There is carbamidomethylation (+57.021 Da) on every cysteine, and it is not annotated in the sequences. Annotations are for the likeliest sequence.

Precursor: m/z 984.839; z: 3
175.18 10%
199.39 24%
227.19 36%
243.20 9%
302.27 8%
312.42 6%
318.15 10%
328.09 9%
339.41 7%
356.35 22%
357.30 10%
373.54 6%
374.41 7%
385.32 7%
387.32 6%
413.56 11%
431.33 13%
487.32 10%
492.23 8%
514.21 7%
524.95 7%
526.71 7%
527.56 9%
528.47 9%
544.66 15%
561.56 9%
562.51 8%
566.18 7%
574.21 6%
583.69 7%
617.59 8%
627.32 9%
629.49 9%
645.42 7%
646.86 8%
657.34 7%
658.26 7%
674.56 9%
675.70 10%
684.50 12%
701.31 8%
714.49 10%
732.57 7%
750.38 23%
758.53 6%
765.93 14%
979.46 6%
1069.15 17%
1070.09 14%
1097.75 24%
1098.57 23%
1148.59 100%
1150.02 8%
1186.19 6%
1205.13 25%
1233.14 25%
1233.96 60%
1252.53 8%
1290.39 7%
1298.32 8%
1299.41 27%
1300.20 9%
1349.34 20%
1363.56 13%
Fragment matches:
  175.18 y1+
  227.19 b2+
  356.35 b3+
  487.32 b4+
  492.23 y4+
  657.34 b6+
  758.53 b7+
  765.93 y21+++
  1069.15 y19++
  1097.75 y20++
  1233.14 y23++
  1363.56 y25++
Hits:
1. ILEMGITGPEGHALSRPEELEAEAVFR as its M+1 isotope: unlikely
2. ILEMGITGPEGHALSR(cit)PEELEAEAVFR: unlikely

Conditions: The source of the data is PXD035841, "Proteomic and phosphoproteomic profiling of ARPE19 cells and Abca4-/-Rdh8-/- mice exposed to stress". Organisms in this study: Homo sapiens and Mus musculus. Sample conditions: genotype: Abca4-/-Rdh8-/- double knockout; material: retina. The peptides come from proteins digested with trypsin. Tandem mass spectra were obtained on Orbitrap Fusion Lumos by means of HCD fragmentation. Low-resolution MS/MS; allow 0.5 m/z on fragment masses.